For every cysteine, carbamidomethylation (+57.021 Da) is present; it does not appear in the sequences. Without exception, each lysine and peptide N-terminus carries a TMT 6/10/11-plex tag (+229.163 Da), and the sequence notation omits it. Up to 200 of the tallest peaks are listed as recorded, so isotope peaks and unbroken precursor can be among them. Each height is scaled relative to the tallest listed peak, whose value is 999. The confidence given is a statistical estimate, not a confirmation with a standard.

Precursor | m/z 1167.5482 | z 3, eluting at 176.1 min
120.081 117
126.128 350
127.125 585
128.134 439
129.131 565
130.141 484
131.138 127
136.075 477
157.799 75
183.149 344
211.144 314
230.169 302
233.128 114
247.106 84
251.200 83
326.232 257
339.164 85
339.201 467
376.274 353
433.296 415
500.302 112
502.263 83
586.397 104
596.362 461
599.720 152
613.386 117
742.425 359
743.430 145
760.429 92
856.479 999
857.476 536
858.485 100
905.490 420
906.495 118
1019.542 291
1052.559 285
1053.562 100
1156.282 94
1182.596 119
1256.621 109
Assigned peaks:
y1 +K	376.274
y2 +G	433.296
y3 +Y	596.362
y5 +PY	856.479
y6 +Y	1019.542
y7 +Y	1182.596
b3 +VGN	500.302
b4 +I	613.386
b5 +E	742.425
b6 +Y	905.490
b7 +F	1052.559
b9 +GM[+15.9949]	1256.621
PL-CO internal	183.149
PL internal	211.144
PLQ internal	339.201
PLQY internal	502.263
immonium F	120.081
immonium Y	136.075
tag ion	230.169
tag reporter	126.128
tag reporter	127.125
tag reporter	128.134
tag reporter	129.131
tag reporter	130.141
tag reporter	131.138
b5 isotope	743.430
y5 isotope	857.476
y5 2nd isotope	858.485
b6 isotope	906.495
b7 isotope	1053.562
Plausible peptides:
#1 VGNIEYFGM[+15.9949]GGY[+79.9663]YGFPLQYYPYYGK: 45%
#2 VGNIEYFGM[+15.9949]GGYY[+79.9663]GFPLQYYPYYGK: 45%
#3 VGNIEYFGM[+15.9949]GGYYGFPLQY[+79.9663]YPYYGK: 5%
These differ only in where the modification sits.

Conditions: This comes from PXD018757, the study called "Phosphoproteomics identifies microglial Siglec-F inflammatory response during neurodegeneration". This sample is of Mus musculus origin. Protein cleavage by trypsin. MS/MS fragmentation: HCD.